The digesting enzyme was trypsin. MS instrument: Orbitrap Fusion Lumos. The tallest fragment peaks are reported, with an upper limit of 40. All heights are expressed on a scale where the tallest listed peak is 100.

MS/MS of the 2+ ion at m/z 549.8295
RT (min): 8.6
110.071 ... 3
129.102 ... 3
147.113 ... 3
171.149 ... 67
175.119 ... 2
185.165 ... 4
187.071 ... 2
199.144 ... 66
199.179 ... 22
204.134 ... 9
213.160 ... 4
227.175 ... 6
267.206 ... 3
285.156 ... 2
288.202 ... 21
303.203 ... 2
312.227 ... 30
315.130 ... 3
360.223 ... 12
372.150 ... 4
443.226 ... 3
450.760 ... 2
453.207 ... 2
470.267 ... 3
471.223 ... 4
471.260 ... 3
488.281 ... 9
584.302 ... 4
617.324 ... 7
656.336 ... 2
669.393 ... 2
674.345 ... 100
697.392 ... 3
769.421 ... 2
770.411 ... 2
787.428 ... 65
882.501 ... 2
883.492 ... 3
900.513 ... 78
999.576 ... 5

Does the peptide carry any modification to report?
No, none to report.

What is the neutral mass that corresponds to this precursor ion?
1097.644 Da, the result of (m/z minus 1.00728) times 2.

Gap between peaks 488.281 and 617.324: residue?
They sit 129.043 apart, and that matches glutamate (E) (residue mass 129.043).

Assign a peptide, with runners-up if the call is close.
VVLIGEQGVGK
Match confidence: 0.99
Lower-ranked matches: none

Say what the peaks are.
147.113 [y1] | 204.134 [y2] | 303.203 [y3] | 360.223 [y4] | 488.281 [y5] | 617.324 [y6] | 674.345 [y7] | 787.428 [y8] | 900.513 [y9] | 450.760 [y9^2+] | 999.576 [y10] | 199.144 [b2] | 312.227 [b3] | 129.102 [y1-H2O] | 471.260 [y5-NH3] | 656.336 [y7-H2O] | 769.421 [y8-H2O] | 882.501 [y9-H2O] | 883.492 [y9-NH3] | 171.149 [a2] | 185.165 [internal VL-CO] | 187.071 [internal GE] | 199.179 [internal LI-CO] | 213.160 [internal VL] | 227.175 [internal LI] | 285.156 [internal QGV] | 315.130 [internal GEQ] | 372.150 [internal GEQG]

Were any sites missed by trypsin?
Count: 0.

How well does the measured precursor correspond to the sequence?
Theory gives m/z 549.8295; the error is then 0.0 ppm.